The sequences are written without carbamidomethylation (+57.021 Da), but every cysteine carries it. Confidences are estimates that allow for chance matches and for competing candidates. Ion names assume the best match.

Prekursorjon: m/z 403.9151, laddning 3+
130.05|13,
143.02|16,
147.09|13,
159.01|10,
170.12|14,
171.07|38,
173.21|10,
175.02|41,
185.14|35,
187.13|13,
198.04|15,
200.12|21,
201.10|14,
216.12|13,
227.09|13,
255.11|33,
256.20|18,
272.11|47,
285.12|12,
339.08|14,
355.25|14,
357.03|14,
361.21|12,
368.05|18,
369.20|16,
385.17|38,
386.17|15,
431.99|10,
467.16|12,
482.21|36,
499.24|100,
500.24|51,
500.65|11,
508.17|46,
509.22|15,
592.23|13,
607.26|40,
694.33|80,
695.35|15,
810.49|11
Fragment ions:
- 175.02: y1
- 272.11: y2
- 385.17: y3
- 499.24: y4
- 357.03: y6^2+
- 185.14: a2
- 355.25: a4
Candidates:
- VIGINTLNLPR | 99%
Monoisotopic mass: 1208.7241 Da; Intensity explained: 30%; Bonds covered: 5 of 10; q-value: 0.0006; Protein's organism: Trichodesmium erythraeum; Observed mass: 1208.723 Da

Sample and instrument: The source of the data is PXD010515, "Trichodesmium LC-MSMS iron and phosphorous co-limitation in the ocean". This sample is of Trichodesmium erythraeum IMS101 origin. enzyme=trypsin. Measurements were performed with Orbitrap Fusion as the instrument. Fragments were measured at unit resolution, so match them within 0.5 m/z.